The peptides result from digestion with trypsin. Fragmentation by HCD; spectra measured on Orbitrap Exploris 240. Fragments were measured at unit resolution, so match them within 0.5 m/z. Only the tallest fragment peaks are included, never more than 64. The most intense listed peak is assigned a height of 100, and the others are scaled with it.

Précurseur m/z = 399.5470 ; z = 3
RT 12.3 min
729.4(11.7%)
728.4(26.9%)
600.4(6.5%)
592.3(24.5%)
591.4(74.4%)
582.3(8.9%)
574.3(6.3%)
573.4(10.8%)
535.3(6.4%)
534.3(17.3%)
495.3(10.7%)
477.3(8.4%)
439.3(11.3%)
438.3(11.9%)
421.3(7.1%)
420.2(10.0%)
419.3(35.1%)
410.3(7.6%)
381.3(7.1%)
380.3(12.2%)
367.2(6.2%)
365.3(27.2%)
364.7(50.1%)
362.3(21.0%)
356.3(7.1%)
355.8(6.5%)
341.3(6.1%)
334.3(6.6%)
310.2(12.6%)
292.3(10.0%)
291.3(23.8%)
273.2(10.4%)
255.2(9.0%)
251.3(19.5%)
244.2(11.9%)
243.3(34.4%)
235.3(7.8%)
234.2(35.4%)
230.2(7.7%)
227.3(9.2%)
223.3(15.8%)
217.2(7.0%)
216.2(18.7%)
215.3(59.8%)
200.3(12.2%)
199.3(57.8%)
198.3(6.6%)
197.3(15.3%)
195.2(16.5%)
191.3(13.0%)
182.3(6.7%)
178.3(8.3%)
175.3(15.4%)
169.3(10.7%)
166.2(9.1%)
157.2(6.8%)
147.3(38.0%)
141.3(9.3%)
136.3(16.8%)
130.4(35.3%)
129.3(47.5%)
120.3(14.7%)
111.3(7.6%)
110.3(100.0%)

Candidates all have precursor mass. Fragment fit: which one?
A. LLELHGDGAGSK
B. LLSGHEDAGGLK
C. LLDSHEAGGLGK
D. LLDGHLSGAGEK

A, peptide LLELHGDGAGSK. Matched b and y ions by option: 12 for A, 4 for B, 4 for C and 2 for D.

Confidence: confident, 99%
Peak assignments: [(110.3, "immonium H"), (147.3, "y(1)"), (199.3, "a(2)"), (227.3, "b(2)"), (234.2, "y(2)"), (273.2, "y(3)-H2O"), (291.3, "y(3)"), (355.8, "y(8)-H2O²⁺"), (356.3, "b(3)"), (362.3, "y(4)"), (364.7, "y(8)²⁺"), (419.3, "y(5)"), (420.2, "y(5) M+1"), (534.3, "y(6)"), (535.3, "y(6) M+1"), (573.4, "y(7)-H2O"), (591.4, "y(7)"), (592.3, "y(7) M+1"), (728.4, "y(8)"), (729.4, "y(8) M+1")]